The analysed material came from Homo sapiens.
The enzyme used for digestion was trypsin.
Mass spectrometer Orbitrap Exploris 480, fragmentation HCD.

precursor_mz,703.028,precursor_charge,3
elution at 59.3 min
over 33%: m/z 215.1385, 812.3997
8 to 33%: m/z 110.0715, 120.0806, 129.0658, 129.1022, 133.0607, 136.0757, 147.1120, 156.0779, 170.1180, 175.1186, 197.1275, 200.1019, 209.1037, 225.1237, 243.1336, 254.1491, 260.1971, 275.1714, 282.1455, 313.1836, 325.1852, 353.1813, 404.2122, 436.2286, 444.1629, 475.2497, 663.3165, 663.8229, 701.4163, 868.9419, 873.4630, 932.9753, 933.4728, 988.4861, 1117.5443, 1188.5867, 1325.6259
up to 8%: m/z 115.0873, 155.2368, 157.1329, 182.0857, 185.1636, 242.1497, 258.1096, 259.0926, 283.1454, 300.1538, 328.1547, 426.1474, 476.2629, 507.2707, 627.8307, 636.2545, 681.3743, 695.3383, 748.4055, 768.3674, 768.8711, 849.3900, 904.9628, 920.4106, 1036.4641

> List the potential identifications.
EIGAIAQVHAEN(+0.98)GDLIAEGAK (firm)

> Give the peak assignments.
147.11 (y1), 275.17 (y3), 404.21 (y4), 475.25 (y5), 701.42 (y7), 873.46 (y9), 988.49 (y10), 1117.54 (y11), 1325.63 (y13), 663.32 (y13^2), 812.40 (y16^2), 868.94 (y17^2), 932.98 (y19^2), 243.13 (b2), 300.15 (b3), 129.10 (y1-18), 768.37 (y15-17^2), 225.12 (b2-18), 282.15 (b3-18), 353.18 (b4-18), 215.14 (a2), 129.07 (int GA), 200.10 (int AQ), 209.10 (int HA), 242.15 (int IGA), 258.11 (int AEG), 313.18 (int IAQ), 436.23 (int AQVH), 110.07 (H immonium), 663.82 (y13^2 M+1), 768.87 (y15-17^2 M+1), 933.47 (y19^2 M+1)

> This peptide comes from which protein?
Dihydropyrimidinase (DPYS, Q14117), residues 184 to 204.

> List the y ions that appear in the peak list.
y1, y3, y4, y5, y7, y9, y10, y11, y13, y16, y17 and y19.